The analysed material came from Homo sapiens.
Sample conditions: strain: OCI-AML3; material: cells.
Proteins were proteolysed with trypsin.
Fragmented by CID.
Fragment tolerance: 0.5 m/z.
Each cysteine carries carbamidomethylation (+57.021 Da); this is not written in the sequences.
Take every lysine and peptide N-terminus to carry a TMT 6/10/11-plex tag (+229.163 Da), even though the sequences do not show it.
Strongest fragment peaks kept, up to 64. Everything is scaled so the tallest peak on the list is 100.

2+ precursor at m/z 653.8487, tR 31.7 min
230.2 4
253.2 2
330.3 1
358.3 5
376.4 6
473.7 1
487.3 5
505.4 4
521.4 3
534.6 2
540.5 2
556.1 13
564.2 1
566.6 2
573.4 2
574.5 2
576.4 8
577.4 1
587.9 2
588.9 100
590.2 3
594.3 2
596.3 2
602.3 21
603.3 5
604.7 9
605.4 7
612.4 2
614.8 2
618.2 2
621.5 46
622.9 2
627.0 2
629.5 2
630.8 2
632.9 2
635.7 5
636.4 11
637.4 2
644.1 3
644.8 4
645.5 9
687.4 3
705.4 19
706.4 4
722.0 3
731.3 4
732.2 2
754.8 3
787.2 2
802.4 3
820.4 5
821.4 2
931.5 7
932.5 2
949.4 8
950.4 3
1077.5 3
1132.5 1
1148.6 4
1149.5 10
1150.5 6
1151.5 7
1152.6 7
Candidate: QEDEAEK
ID confidence: 99%
Formula: C49[13C]8H93N11[15N]2O21; Calculated mass: 1305.6818 Da; Matched intensity: 23%; Backbone bonds with an ion: 6 of 6; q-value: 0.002
Fragment matches:
m/z 376.4: y1
m/z 505.4: y2
m/z 576.4: y3
m/z 705.4: y4
m/z 820.4: y5
m/z 949.4: y6
m/z 602.3: b3
m/z 731.3: b4
m/z 687.4: y4-H2O
m/z 574.5: a3
m/z 577.4: y3 M+1
m/z 603.3: b3 M+1
m/z 706.4: y4 M+1
m/z 732.2: b4 M+1
m/z 821.4: y5 M+1
m/z 950.4: y6 M+1